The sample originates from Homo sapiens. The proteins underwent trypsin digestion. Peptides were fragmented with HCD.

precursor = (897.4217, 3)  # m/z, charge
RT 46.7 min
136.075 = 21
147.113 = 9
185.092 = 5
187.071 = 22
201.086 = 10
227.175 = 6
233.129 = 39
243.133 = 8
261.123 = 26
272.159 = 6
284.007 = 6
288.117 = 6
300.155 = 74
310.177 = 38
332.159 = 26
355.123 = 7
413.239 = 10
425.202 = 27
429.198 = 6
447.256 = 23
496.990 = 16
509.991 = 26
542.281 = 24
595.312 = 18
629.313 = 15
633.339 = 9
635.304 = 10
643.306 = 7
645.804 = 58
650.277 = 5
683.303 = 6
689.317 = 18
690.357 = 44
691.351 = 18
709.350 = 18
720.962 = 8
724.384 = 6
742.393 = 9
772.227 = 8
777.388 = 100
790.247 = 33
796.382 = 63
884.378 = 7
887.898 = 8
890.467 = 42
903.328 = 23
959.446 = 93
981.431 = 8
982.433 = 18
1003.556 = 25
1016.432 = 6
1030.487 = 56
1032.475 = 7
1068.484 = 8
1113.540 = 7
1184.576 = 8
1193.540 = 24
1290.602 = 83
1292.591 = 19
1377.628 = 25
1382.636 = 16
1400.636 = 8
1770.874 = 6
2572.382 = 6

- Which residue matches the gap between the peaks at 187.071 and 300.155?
  With a residue mass of 113.084, leucine or isoleucine (L/I) matches the gap of 113.084.

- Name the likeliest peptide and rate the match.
  GEILESLQDGAAESPYAYSNGIDYK (confidence 99%)

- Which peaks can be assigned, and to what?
  immonium Y = 136.075, y1 = 147.113, int(SP) = 185.092, b2 = 187.071, int(AE) = 201.086, int(IL) = 227.175, int(PY-CO) = 233.129, int(EI) = 243.133, int(PY) = 261.123, a3 = 272.159, int(AES) = 288.117, b3 = 300.155, y2 = 310.177, int(PYA) = 332.159, b4 = 413.239, y3 = 425.202, b5 = 542.281, y5 = 595.312, b6 = 629.313, y11++ = 645.804, y12++ = 689.317, y6 = 709.350, b7-H2O = 724.384, b7 = 742.393, y7 = 796.382, y8 = 959.446, y9 = 1030.487, b11 = 1113.540, b12 = 1184.576, y10 = 1193.540, y11 = 1290.602, y12 = 1377.628, b14-H2O = 1382.636, b14 = 1400.636

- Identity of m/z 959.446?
  m/z 959.446 is due to y8, that is, the last 8 residues (YSNGIDYK), charge 1+.

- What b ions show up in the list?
  b2, b3, b4, b5, b6, b7, b11, b12 and b14.